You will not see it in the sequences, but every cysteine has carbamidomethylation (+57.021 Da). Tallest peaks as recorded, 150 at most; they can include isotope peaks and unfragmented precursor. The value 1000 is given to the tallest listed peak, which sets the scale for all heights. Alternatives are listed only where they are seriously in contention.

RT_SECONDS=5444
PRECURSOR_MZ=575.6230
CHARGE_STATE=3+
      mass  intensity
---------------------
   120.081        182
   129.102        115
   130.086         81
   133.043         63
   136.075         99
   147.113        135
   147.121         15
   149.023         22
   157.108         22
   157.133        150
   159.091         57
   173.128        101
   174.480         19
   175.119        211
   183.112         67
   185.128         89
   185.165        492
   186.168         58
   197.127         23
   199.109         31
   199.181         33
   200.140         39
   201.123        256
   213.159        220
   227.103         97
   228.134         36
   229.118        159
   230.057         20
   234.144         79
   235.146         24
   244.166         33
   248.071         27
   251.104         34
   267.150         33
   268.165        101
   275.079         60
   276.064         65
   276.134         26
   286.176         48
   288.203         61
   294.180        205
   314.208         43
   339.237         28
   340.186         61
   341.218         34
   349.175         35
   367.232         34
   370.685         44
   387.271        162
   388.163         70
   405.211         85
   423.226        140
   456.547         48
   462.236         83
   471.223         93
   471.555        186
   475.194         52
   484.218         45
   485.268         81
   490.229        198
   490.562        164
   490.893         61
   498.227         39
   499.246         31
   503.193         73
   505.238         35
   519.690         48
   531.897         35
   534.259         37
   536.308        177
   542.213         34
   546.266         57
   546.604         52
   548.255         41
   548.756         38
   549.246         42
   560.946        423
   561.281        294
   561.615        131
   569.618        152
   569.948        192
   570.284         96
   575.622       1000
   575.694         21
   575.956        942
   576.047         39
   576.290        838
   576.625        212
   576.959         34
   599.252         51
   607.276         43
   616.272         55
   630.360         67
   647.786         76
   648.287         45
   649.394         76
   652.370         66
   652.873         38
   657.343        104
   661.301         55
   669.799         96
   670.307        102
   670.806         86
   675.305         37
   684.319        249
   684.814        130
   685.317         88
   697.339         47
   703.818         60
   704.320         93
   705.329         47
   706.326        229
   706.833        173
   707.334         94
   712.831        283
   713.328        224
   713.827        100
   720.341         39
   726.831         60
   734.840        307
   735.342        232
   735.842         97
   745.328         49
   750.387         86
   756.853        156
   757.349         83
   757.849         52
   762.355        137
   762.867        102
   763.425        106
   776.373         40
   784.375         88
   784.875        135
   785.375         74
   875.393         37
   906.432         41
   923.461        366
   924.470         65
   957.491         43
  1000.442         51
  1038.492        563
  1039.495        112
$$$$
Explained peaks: 175.119 y1, 288.203 y2, 387.271 y3, 630.360 y5, 498.227 y8++, 706.326 y12++, 471.223 y12+++, 756.853 y13++, 213.159 b2, 314.208 b3, 157.108 y1-H2O, 485.268 y4-NH3, 185.165 a2, 569.618 prec-H2O+++, 569.948 prec-NH3+++, 575.622 prec+++, 136.075 immonium Y, 186.168 a2 isotope, 570.284 prec-NH3+++ isotope, 575.956 prec+++ isotope, 576.290 prec+++ 2nd isotope, 576.625 prec+++ 3rd isotope, 706.833 y12++ isotope, 707.334 y12++ 2nd isotope, 757.349 y13++ isotope, 757.849 y13++ 2nd isotope
Proposed peptide: LVTPGYVPTEQDVLR, carrying a calcium ion in place of two protons (+37.947 Da) at an undetermined site
Certainty: 0.90
From protein: Guanine nucleotide-binding protein G(t) subunit alpha-1 (Gnat1, P20612)
Protein positions: 158-172
Organism: Mus musculus
Observed mass: 1723.847 Da

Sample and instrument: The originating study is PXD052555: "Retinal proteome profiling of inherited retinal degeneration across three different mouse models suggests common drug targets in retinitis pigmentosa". Organism: Mus musculus. Experimental condition: material: retina; genotype: wild type; health: healthy; time: postnatal day 38; setting: dark rearing to postnatal day 28, then cyclic light rearing for 9 days; sex: female. Protein cleavage by trypsin. Spectra were recorded on Q Exactive using HCD fragmentation.